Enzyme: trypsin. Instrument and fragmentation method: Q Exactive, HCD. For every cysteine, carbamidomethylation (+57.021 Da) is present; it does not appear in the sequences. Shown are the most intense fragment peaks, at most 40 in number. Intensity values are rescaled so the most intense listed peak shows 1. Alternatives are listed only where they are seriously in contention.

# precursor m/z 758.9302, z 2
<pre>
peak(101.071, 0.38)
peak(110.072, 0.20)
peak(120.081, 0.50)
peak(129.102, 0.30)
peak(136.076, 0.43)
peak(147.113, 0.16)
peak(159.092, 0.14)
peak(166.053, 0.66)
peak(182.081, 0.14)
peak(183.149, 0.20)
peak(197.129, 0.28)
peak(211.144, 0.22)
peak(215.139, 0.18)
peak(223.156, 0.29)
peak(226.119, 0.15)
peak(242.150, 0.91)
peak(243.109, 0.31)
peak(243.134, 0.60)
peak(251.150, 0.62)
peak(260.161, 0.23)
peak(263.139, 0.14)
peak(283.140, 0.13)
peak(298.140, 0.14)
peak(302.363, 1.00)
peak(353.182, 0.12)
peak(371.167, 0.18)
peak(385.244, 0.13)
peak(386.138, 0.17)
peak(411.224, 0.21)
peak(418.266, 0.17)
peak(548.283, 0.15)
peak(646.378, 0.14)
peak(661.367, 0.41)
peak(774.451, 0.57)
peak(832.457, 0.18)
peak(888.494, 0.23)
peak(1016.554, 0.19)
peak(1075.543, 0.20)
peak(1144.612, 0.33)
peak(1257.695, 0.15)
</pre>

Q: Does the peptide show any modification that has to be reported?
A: Negative.

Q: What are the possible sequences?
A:
1) HLPAELINQQLQL	secure

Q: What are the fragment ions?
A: 260.161: y2; 251.150: b2; 548.283: b5; 661.367: b6; 774.451: b7; 888.494: b8; 1016.554: b9; 1144.612: b10; 1257.695: b11; 242.150: y2-H2O; 243.134: y2-NH3; 223.156: a2; 298.140: int(PAE); 371.167: int(NQQ); 411.224: int(LPAE); 101.071: imm Q; 110.072: imm H

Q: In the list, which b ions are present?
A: b2, b5, b6, b7, b8, b9, b10 and b11.